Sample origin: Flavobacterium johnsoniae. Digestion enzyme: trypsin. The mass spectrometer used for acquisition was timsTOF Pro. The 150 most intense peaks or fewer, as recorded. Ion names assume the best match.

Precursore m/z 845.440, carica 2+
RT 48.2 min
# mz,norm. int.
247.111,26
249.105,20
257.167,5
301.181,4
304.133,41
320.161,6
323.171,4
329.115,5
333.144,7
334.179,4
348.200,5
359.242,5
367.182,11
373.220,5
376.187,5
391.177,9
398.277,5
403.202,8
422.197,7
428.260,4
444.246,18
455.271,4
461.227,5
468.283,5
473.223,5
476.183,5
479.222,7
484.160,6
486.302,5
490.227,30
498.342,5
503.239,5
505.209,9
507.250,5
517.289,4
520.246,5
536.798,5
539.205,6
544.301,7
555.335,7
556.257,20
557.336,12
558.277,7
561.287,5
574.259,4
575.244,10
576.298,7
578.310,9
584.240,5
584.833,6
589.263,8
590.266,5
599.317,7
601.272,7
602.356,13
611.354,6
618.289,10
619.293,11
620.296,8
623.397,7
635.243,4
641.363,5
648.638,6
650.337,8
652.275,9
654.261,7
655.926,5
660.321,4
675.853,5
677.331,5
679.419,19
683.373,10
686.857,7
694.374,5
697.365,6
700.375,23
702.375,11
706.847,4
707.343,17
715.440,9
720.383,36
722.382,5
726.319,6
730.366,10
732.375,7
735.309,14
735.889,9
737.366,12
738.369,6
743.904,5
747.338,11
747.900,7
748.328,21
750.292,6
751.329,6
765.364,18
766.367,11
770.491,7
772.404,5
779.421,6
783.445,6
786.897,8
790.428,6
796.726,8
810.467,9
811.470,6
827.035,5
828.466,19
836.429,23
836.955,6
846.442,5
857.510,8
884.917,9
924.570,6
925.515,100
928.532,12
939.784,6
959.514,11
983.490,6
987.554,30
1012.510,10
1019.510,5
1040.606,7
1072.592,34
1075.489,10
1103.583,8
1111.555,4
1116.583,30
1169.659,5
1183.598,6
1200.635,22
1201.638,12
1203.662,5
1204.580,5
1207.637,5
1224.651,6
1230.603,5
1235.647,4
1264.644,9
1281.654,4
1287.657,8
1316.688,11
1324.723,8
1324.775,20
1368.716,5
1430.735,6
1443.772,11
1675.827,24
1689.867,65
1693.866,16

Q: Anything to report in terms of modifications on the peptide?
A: No, there is none to report.

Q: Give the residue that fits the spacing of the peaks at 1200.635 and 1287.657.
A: The separation is 87.022, consistent with serine (S) at residue mass 87.032.

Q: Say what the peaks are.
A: 925.515 (y9), 1689.867 (parent), 304.133 (y3), 1072.592 (y10), 490.227 (b4), 247.111 (y2), 700.375 (y7), 836.429 (parent-H2O^2+), 1200.635 (b10), 748.328 (b6-NH3), 828.466 (y8), 765.364 (b6), 737.366 (a6), 1201.638 (b10 isotope), 1443.772 (b13), 766.367 (b6 isotope), 747.338 (b6-H2O), 618.289 (b5), 810.467 (y8-H2O), 1287.657 (b11), 403.202 (y4), 601.272 (b5-NH3), 1183.598 (b10-NH3), 811.470 (y8-H2O isotope), 738.369 (a6 isotope), 536.798 (y10^2+), 1368.716 (b12-H2O), 722.382 (b13^2+), 706.847 (y13-NH3^2+)

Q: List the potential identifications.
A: FLNDQFPKPLSVGPM [0.99]

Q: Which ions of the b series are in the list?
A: b4, b5, b6, b10, b11 and b13.